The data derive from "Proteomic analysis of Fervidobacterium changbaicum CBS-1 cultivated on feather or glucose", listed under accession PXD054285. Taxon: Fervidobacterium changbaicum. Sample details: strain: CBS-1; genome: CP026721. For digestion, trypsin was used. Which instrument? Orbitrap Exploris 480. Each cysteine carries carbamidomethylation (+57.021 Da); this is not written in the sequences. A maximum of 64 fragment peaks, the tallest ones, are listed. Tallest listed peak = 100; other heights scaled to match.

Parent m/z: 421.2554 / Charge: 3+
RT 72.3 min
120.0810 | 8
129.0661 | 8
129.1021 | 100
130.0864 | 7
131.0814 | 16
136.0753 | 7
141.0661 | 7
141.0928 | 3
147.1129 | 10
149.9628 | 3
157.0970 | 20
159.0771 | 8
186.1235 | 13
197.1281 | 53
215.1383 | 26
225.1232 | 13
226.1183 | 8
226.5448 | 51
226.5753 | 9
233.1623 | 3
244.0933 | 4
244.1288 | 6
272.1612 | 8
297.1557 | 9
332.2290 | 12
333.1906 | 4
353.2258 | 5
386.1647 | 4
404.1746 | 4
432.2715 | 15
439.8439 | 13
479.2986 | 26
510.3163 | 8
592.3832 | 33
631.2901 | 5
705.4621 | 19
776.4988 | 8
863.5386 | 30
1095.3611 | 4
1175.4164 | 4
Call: ELGVSALLFGKK
Confidence: very high
PTMs: none; Formula: C59H100N14O16; Intensity explained: 57%; Neutral mass: 1260.744 Da; Residues the ladder does not order: E1-L2, G3-V4, G10-K11
Fragment ions:
120.0810 | 8 "immonium F"
129.0661 | 8 "none"
129.1021 | 100 "y1-H2O"
130.0864 | 7 "y1-NH3"
131.0814 | 16 "none"
136.0753 | 7 "none"
141.0661 | 7 "none"
141.0928 | 3 "none"
147.1129 | 10 "y1"
149.9628 | 3 "none"
157.0970 | 20 "none"
159.0771 | 8 "none"
186.1235 | 13 "none"
197.1281 | 53 "none"
215.1383 | 26 "a2"
225.1232 | 13 "b2-H2O"
226.1183 | 8 "int GVS-H2O"
226.5448 | 51 "none"
226.5753 | 9 "none"
233.1623 | 3 "none"
244.0933 | 4 "none"
244.1288 | 6 "int GVS"
272.1612 | 8 "a3"
297.1557 | 9 "none"
332.2290 | 12 "y3"
333.1906 | 4 "int FGK"
353.2258 | 5 "none"
386.1647 | 4 "none"
404.1746 | 4 "none"
432.2715 | 15 "y8^2"
439.8439 | 13 "none"
479.2986 | 26 "y4"
510.3163 | 8 "y10^2"
592.3832 | 33 "y5"
631.2901 | 5 "none"
705.4621 | 19 "y6"
776.4988 | 8 "y7"
863.5386 | 30 "y8"
1095.3611 | 4 "none"
1175.4164 | 4 "none"